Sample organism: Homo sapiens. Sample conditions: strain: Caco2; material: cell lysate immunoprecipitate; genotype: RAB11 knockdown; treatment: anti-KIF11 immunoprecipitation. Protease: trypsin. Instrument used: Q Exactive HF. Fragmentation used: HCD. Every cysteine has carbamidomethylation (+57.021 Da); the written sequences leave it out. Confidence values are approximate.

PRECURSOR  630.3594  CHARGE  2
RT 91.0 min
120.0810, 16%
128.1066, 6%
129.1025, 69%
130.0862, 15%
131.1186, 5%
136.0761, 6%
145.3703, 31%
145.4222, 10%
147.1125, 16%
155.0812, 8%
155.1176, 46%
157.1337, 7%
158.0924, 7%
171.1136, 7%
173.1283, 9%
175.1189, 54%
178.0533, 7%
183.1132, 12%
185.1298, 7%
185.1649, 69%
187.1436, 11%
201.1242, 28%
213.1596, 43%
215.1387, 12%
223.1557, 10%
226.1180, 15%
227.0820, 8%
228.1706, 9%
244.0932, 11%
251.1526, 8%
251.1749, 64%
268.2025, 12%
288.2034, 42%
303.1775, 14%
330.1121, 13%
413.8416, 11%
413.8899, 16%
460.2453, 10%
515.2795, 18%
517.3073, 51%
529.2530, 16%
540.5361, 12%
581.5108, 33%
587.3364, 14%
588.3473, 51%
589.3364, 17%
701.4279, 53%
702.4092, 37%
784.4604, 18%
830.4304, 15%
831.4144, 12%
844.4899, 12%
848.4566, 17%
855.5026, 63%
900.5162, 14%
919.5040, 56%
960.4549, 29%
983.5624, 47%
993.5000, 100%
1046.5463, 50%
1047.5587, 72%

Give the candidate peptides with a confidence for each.
VLQAM[+15.9949]LATQLR, probability 99%

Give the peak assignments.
[(1047.56, "y9"), (185.16, "a2"), (855.50, "y8-CH4SO"), (919.50, "y8"), (175.12, "y1"), (701.43, "y6"), (588.35, "y5"), (517.31, "y4"), (983.56, "y9-CH4SO"), (213.16, "b2"), (288.20, "y2"), (515.28, "y9-H2O^2+"), (848.46, "y7"), (158.09, "y1-NH3")]

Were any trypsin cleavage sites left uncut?
None present.

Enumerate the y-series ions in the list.
y1, y2, y4, y5, y6, y7, y8 and y9.